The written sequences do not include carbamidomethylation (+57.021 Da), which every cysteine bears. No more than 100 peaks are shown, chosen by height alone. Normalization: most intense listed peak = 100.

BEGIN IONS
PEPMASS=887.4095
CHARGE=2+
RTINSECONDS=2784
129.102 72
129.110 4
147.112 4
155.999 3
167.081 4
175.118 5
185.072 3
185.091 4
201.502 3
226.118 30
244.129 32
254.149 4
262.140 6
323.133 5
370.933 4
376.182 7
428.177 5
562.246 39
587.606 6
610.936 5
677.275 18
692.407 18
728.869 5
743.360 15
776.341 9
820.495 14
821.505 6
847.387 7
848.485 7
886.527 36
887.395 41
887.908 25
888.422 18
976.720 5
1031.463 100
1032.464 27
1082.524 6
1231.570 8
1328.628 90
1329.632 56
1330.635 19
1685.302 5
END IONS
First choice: DSDKPSLPSAVDGENDK
Estimated probability: 0.99
Alternative assignments: none
Mods: none
Chemical formula: C72H116N20O32
Calculated mass: 1772.8065 Da
Mass error: -1.1 ppm
Bonds covered: 11 of 16
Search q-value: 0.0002
Protein match: Nucleoporin NUP2 (NUP2, P32499)
Residues: 450-466
Species: Saccharomyces cerevisiae
Matched peaks: 1031.463 y10 | 1328.628 y13 | 129.102 y1-H2O | 1329.632 y13 M+1 | 562.246 y5 | 244.129 y2-H2O | 1032.464 y10 M+1 | 1330.635 y13 M+2 | 677.275 y6 | 743.360 b7 | 776.341 y7 | 1231.570 y12 | 376.182 y3 | 847.387 y8 | 262.140 y2 | 428.177 b4-H2O | 728.869 y14++ | 167.081 int. PS-H2O | 185.091 int. PS | 147.112 y1

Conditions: Taxon: Saccharomyces cerevisiae. Sample details: strain: S288c (ATCC 204508); material: tryptic digest of whole cells with spiked-in protein digests; spike-in mixture: sample 1. The peptides result from digestion with trypsin. Instrument used: Q Exactive. Fragmentation used: HCD.